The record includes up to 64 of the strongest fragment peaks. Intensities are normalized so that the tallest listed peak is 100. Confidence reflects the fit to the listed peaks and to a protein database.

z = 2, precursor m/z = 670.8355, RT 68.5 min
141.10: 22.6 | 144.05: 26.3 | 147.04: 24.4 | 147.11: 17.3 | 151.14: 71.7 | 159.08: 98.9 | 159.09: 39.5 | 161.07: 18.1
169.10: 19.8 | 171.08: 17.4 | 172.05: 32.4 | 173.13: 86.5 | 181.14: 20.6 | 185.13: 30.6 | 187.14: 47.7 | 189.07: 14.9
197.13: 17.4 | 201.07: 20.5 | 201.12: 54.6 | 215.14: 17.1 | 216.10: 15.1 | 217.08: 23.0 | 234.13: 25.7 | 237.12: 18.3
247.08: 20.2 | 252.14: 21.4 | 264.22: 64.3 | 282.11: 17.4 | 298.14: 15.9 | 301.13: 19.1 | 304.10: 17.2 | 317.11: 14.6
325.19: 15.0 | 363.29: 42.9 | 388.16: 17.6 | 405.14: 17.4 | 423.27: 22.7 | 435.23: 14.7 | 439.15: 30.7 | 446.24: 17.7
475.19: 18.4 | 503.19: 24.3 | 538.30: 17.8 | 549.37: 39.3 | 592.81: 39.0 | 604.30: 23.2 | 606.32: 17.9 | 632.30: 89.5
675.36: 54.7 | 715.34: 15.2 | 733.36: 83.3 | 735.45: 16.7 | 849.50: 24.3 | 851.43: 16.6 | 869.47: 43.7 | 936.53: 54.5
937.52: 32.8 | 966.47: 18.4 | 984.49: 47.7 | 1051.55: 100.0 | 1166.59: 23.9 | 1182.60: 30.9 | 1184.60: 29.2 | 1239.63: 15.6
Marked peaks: y8 = 1051.55 | b2 = 159.08 | y1 = 151.14 | y2 = 264.22 | y7 = 936.53 | y3 = 363.29 | Imm-W = 159.09 | y4 = 549.37 | y9 = 1182.60 | internal-DSNW = 503.19 | y6 = 849.50 | internal-SNW = 388.16 | b4 = 405.14 | internal-GMD = 304.10 | y5 = 735.45 | y10 = 1239.63 | internal-DSN = 317.11
Ranking:
  TGMDSNWWVLK[+4.0251] - confident, 99%
Modified residues: a SILAC label on K11
Chemical formula: C61H85[2H]4N15O17S
Theoretical neutral mass: 1339.6533 Da
Precursor error: +2.4 ppm
Explained intensity: 34%
Bonds covered: 10 of 10
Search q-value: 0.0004
Measured neutral mass: 1339.656 Da
Order taken from the database: none

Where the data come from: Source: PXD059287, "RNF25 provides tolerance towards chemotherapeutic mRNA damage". Sample: Homo sapiens. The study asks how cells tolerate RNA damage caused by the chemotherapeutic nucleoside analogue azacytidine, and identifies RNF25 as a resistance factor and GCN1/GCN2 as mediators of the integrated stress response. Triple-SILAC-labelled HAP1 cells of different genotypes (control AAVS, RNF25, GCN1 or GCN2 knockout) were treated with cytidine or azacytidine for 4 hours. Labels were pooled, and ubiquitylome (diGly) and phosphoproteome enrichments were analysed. The sample: strain: HAP1; material: cells; dose: 5 µM; time: 4 hours; extract: diGly (ubiquitin remnant) peptide enrichment. Digested with trypsin. Fragmentation by HCD; spectra measured on Q Exactive Plus.